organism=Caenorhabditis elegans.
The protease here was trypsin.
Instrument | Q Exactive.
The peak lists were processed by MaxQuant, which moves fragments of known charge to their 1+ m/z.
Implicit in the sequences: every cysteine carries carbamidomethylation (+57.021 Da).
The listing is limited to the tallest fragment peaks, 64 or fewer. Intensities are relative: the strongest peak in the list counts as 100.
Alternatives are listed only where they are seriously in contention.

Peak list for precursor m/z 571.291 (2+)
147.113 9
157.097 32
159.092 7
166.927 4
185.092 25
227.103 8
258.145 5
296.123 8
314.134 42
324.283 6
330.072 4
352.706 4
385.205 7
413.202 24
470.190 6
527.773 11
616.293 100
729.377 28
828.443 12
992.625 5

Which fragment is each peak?
147.113 is y1, 157.097 is a2, 185.092 is b2, 227.103 is internal PE, 258.145 is y2-H2O, 296.123 is b3-H2O, 314.134 is b3, 385.205 is a4, 413.202 is b4, 470.190 is internal PGDAE, 527.773 is y10++, 616.293 is y6, 729.377 is y7, 828.443 is y8

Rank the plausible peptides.
- SPEVLPGDAEK	confident, 99%

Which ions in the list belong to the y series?
y1, y6, y7, y8 and y10.

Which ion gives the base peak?
m/z 616.293 is y6: the last 6 residues (PGDAEK), charge 1+.